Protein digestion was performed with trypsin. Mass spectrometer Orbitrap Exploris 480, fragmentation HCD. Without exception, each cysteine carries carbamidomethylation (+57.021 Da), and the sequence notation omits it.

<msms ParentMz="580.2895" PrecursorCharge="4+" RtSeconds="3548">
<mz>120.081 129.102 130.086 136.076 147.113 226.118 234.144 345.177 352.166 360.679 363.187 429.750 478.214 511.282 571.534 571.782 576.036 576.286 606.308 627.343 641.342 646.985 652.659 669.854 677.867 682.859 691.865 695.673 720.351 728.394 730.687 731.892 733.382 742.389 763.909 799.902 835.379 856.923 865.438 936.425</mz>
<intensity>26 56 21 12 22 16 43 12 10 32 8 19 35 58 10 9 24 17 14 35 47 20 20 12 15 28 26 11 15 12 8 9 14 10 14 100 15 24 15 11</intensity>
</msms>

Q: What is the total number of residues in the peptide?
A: 19 amino acid residues.

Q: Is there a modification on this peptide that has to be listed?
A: No, there is none to report.

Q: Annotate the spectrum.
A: 147.113 (y1), 234.144 (y2), 363.187 (y3), 478.214 (y4), 606.308 (y5), 720.351 (y6), 360.679 (y6^2), 835.379 (y7), 936.425 (y8), 429.750 (b7^2), 511.282 (b8^2), 641.342 (b10^2), 691.865 (b11^2), 742.389 (b12^2), 799.902 (b13^2), 856.923 (b14^2), 652.659 (b16^3), 695.673 (b17^3), 129.102 (y1-18), 130.086 (y1-17), 345.177 (y3-18), 352.166 (y6-17^2), 682.859 (b11-18^2), 733.382 (b12-18^2), 576.036 (prec-17^4), 120.081 (imm(F)), 136.076 (imm(Y)), 576.286 (prec-17^4 isotope)

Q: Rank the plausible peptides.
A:
1. GDRLLFRYPYTTDNKDESK 0.99

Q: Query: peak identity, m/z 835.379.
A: m/z 835.379 is labelled y7, which refers to the last 7 residues (DNKDESK), charge 1+.

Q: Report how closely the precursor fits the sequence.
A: Referenced to the computed m/z of 580.2907, the error is -2.1 ppm.

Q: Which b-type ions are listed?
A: b7, b8, b10, b11, b12, b13, b14, b16 and b17.